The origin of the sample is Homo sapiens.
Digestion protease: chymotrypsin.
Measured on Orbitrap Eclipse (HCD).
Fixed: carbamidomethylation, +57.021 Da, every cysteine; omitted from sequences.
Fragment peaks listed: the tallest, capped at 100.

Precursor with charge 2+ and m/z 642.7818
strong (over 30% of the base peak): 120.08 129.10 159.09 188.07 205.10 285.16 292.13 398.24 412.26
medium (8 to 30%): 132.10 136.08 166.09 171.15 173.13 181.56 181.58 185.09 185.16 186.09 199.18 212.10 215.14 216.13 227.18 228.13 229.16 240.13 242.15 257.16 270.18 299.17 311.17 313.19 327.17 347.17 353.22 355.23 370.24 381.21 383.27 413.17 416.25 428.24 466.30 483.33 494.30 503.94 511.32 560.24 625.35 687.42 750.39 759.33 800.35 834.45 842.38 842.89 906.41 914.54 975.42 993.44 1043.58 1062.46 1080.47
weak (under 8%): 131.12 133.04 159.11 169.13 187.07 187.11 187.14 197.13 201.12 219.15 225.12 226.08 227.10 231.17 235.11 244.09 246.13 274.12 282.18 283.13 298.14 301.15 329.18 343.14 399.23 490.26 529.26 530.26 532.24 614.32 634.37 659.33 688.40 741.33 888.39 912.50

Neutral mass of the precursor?
1283.549 Da, the result of (m/z minus 1.00728) times 2.

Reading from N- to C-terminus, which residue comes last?
W = tryptophan.

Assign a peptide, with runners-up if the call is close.
1. KSMPEADFSSW (near certain)

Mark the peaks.
| m/z | ion |
|---|---|
| 120.08 | imm(F) |
| 159.09 | imm(W) |
| 205.10 | y1+ |
| 216.13 | b2+ |
| 274.12 | y2-H2O+ |
| 292.13 | y2+ |
| 298.14 | internal PEA |
| 347.17 | b3+ |
| 413.17 | internal PEAD |
| 560.24 | internal PEADF |
| 759.33 | b7+ |
| 888.39 | b8-H2O+ |
| 906.41 | b8+ |
| 975.42 | b9-H2O+ |
| 993.44 | b9+ |
| 1062.46 | b10-H2O+ |
| 1080.47 | b10+ |

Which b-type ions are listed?
b2, b3, b7, b8, b9 and b10.